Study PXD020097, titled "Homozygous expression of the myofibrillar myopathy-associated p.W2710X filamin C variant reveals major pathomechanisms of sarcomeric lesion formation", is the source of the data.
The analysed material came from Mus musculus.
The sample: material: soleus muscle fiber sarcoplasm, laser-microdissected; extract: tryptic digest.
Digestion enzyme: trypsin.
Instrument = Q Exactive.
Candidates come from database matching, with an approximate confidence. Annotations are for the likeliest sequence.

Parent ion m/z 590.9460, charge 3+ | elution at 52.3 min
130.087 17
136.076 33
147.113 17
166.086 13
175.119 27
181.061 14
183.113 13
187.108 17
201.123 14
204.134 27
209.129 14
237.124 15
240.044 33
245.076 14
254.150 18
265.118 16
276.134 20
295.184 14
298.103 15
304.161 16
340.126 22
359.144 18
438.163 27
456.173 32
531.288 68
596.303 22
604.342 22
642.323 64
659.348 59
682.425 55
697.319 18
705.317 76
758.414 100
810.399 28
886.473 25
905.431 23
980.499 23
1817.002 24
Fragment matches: 130.09 y1-NH3, 136.08 immonium Y, 147.11 y1, 187.11 y2-NH3, 204.13 y2, 209.13 y4++, 237.12 TY-CO internal, 245.08 b2, 265.12 TY internal, 276.13 FQ internal, 298.10 b3-H2O, 456.17 b5-H2O, 531.29 y5, 642.32 y6-NH3, 659.35 y6, 758.41 y7, 886.47 y8
Match: EDAGTYTFQVQNNVGK
P(correct): 99%
Lower-ranked matches: none close
Modified residues: none | Formula: C76H115N21O28 | Theoretical neutral mass: 1769.8220 Da | Precursor mass error: -3.3 ppm | Share of listed intensity explained: 51% | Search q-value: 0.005 | From protein: Titin (Ttn, A2ASS6) | Taxon: Mus musculus | Precursor neutral mass: 1769.816 Da